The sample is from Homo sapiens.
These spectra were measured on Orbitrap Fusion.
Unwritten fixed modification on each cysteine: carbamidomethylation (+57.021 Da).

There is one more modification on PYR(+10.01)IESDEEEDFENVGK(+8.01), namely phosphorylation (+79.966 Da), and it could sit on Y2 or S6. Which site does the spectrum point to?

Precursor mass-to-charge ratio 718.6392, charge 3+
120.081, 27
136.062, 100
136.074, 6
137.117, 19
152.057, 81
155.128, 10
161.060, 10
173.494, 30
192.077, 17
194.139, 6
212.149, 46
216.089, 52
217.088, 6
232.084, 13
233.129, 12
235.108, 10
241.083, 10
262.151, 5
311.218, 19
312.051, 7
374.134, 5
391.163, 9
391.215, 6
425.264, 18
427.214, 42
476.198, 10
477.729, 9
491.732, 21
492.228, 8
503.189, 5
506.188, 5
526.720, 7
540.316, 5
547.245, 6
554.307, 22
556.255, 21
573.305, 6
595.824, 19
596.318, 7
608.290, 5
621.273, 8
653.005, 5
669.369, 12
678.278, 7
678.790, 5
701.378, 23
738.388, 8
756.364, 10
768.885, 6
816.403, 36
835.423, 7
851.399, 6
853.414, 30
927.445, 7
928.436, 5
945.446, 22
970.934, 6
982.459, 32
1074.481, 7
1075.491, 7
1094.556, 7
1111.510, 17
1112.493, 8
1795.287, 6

S6 fits b4 at 540.316 and b5 at 669.369; the alternative, Y2, fails to. With the modification at S6, the peptide reads PYR(+10.01)IES(+79.97)DEEEDFENVGK(+8.01).

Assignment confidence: 99%
Annotated peaks:
y2: 212.15
b7-H3PO4^2: 427.21
y7: 816.40
b8-H3PO4: 982.46
b7-H3PO4: 853.41
immonium F: 120.08
y6: 701.38
y8: 945.45
y5: 554.31
b8-H3PO4^2: 491.73
b9-H3PO4^2: 556.26
y3: 311.22
y1-H2O: 137.12
y4: 425.26
b9-H3PO4: 1111.51
a2: 233.13
b5: 669.37
y1: 155.13
b7^2: 476.20
int. FEN: 391.16
b8-H3PO4^2 isotope: 492.23
b6-H3PO4: 738.39
y8-H2O: 927.45
y9 isotope: 1075.49
b11-H3PO4^2: 678.28
y9: 1074.48
immonium Y: 136.07
y2-H2O: 194.14
b4-NH3^2: 262.15
y8-H2O isotope: 928.44
b4: 540.32
b11-H3PO4^2 isotope: 678.79
int. DFEN: 506.19